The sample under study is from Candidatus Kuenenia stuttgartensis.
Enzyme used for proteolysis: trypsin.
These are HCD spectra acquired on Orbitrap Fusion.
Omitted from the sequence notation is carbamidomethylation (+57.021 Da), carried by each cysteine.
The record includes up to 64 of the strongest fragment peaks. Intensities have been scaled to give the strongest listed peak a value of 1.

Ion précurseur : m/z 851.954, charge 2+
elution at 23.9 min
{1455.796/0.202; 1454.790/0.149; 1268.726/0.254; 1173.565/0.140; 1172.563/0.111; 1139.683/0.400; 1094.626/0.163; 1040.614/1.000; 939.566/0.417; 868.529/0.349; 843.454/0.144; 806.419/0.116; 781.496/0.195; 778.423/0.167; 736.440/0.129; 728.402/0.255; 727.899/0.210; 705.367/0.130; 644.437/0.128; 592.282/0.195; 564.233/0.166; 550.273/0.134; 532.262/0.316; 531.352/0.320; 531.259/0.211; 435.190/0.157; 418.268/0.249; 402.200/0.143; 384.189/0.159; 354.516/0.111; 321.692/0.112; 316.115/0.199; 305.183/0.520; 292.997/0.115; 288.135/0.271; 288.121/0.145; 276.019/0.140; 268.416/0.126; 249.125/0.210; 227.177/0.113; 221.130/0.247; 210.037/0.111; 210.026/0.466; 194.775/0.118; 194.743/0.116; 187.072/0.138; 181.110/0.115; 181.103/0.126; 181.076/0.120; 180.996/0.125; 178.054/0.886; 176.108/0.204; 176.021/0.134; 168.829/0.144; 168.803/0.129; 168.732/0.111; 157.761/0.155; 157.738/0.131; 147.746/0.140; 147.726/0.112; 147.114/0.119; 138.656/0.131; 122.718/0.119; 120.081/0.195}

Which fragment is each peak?
147.114 (y(1)), 305.183 (y(3)), 418.268 (y(4)), 531.352 (y(5)), 644.437 (y(6)), 781.496 (y(7)), 868.529 (y(8)), 939.566 (y(9)), 1040.614 (y(10)), 1139.683 (y(11)), 1268.726 (y(12)), 1454.790 (y(14)), 727.899 (y(14)++), 778.423 (y(15)++), 249.125 (b(2)), 435.190 (b(4)), 564.233 (b(5)), 1172.563 (b(11)), 288.135 (b(3)-H2O), 221.130 (a(2)), 187.072 (internal-GE), 227.177 (internal-IL), 288.121 (internal-TGE), 316.115 (internal-GEE), 120.081 (Imm-F), 728.402 (y(14)++ M+1), 1173.565 (b(11) M+1), 1455.796 (y(14) M+1)

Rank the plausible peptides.
FTGEEVTASHILIGTK
Match confidence: 0.99

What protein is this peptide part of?
PpiC domain-containing protein (kuste3099, Q1Q1H0, Kuenenia stuttgartiensis), residues 277 to 292; the same sequence is also encoded elsewhere (other genes: 1).

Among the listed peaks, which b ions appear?
b2, b4, b5 and b11.

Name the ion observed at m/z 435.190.
For m/z 435.190, the assignment is b(4): the first 4 residues (FTGE), charge 1+.